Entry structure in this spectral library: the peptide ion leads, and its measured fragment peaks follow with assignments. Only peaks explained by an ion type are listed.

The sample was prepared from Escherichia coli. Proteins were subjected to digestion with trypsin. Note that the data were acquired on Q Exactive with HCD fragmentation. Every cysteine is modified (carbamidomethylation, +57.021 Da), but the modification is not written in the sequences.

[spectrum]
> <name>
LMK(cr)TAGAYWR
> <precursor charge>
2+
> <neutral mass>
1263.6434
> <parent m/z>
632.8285
# mz | intensity | ion
104.053 | 8 | imm(M)
112.087 | 3 | imm(R-NH3)
136.076 | 8 | imm(Y)
158.092 | 6 | y1-NH3
159.092 | 3 | imm(W)
175.119 | 47 | y1
217.137 | 39 | a2
245.132 | 3 | b2
344.171 | 7 | y2-NH3
361.197 | 6 | y2
429.217 | 6 | MK(cr)T internal
441.254 | 18 | b3
510.768 | 3 | y8²⁺
524.257 | 5 | y3
567.283 | 3 | y9-H2O²⁺
595.298 | 7 | y4
652.319 | 35 | y5
723.357 | 49 | y6
806.391 | 5 | y7-H2O
824.405 | 100 | y7
1002.504 | 5 | y8-H2O
1020.526 | 51 | y8
1151.561 | 5 | y9
Estimated confidence: 99%

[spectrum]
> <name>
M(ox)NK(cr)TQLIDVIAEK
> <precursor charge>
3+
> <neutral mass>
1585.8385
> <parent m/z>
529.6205
# mz | intensity | ion
101.071 | 25 | imm(Q)
104.053 | 5 | imm(M)
129.103 | 28 | y1-H2O
130.066 | 6 | y2-NH3²⁺
130.086 | 18 | y1-NH3
147.113 | 33 | y1
157.134 | 6 | IA-CO internal
185.129 | 9 | IA internal
185.166 | 8 | VI-CO internal
187.108 | 19 | DV-CO internal
201.088 | 7 | AE internal
201.124 | 7 | ID-CO internal
213.160 | 6 | VI internal
215.103 | 24 | DV internal
229.118 | 10 | ID internal
258.145 | 23 | y2-H2O
262.086 | 5 | b2
271.126 | 16 | b4-H2O²⁺
276.156 | 24 | y2
280.168 | 5 | K(cr)T-H2O internal
298.177 | 3 | K(cr)T internal
311.172 | 7 | NK(cr) internal
314.172 | 7 | IAE internal
328.187 | 40 | IDV internal
330.164 | 3 | y3-NH3
335.155 | 10 | b5-H2O²⁺
342.203 | 5 | LID internal
344.161 | 3 | b5²⁺
347.193 | 56 | y3
394.212 | 7 | b3-CH4SO
399.223 | 20 | DVIA internal
426.237 | 5 | K(cr)TQ internal
441.269 | 6 | LIDV internal
458.207 | 47 | b3
460.278 | 39 | y4
541.245 | 33 | b4-H2O
559.257 | 22 | b4
559.348 | 25 | y5
669.303 | 18 | b5-H2O
674.372 | 100 | y6
687.314 | 33 | b5
782.392 | 6 | b6-H2O
787.457 | 36 | y7
800.400 | 21 | b6
900.540 | 11 | y8
Estimated confidence: 99%

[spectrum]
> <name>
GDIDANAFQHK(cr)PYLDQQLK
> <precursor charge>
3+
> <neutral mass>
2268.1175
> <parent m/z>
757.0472
# mz | intensity | ion
101.071 | 28 | imm(Q)
110.072 | 22 | imm(H)
120.081 | 23 | imm(F)
129.102 | 23 | y1-H2O
130.086 | 15 | y1-NH3
136.076 | 14 | imm(Y)
145.061 | 12 | a2
147.113 | 33 | y1
173.056 | 19 | b2
257.124 | 9 | ANA internal
258.146 | 7 | a3
260.197 | 20 | y2
268.130 | 7 | b3-H2O
286.141 | 11 | b3
300.156 | 5 | IDA internal
301.114 | 17 | DAN internal
371.229 | 11 | y3-NH3
372.151 | 24 | DQQ internal
388.255 | 12 | y3
401.168 | 12 | b4
485.235 | 9 | LDQQ internal
498.302 | 6 | y4-H2O
499.290 | 16 | y4-NH3
516.315 | 19 | y4
631.345 | 17 | y5
669.375 | 14 | y10²⁺
724.890 | 11 | y11-NH3²⁺
733.390 | 6 | y11²⁺
744.424 | 13 | y6
806.926 | 13 | y12²⁺
842.453 | 16 | y13²⁺
899.472 | 14 | y14²⁺
907.489 | 12 | y7
926.467 | 6 | y15-NH3²⁺
934.991 | 17 | y15²⁺
983.983 | 10 | y16-NH3²⁺
987.511 | 6 | y8-NH3
992.503 | 29 | y16²⁺
1004.543 | 100 | y8
1200.667 | 22 | y9
1337.722 | 19 | y10
Estimated confidence: 99%

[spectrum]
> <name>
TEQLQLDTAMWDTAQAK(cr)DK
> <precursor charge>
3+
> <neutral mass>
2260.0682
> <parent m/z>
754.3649
# mz | intensity | ion
101.071 | 29 | imm(Q)
102.055 | 6 | imm(E)
104.053 | 32 | imm(M)
129.102 | 15 | y1-H2O
130.086 | 7 | y1-NH3
147.113 | 14 | y1
159.092 | 100 | imm(W)
173.092 | 7 | TA internal
199.071 | 6 | DT-H2O internal
200.103 | 6 | AQ internal
203.103 | 17 | a2
214.155 | 6 | QL-CO internal
217.082 | 6 | DT internal
229.117 | 5 | LD internal
231.097 | 18 | b2
242.150 | 14 | QL internal
262.140 | 20 | y2
268.166 | 8 | AK(cr) internal
270.108 | 9 | DTA-H2O internal
288.119 | 6 | DTA internal
290.133 | 7 | MW-CO internal
302.116 | 18 | WD internal
312.155 | 12 | K(cr)D internal
318.126 | 6 | MW internal
359.156 | 26 | b3
370.209 | 9 | QLQ internal
383.191 | 10 | AK(cr)D internal
396.226 | 5 | QAK(cr) internal
433.155 | 6 | MWD internal
458.262 | 25 | y3
472.242 | 13 | b4
529.300 | 37 | y4
557.265 | 5 | y9-NH3²⁺
582.289 | 5 | b5-H2O
600.297 | 11 | b5
639.347 | 7 | y5-H2O
640.333 | 15 | y5-NH3
657.357 | 20 | y5
713.384 | 8 | b6
728.392 | 30 | y6
829.441 | 36 | y7
911.442 | 6 | b8-H2O
926.456 | 9 | y8-H2O
944.468 | 46 | y8
982.487 | 8 | b9-H2O
983.478 | 6 | b9-NH3
1000.491 | 9 | b9
1112.535 | 6 | y9-H2O
1113.530 | 7 | b10-H2O
1130.549 | 26 | y9
1261.591 | 8 | y10
Estimated confidence: 99%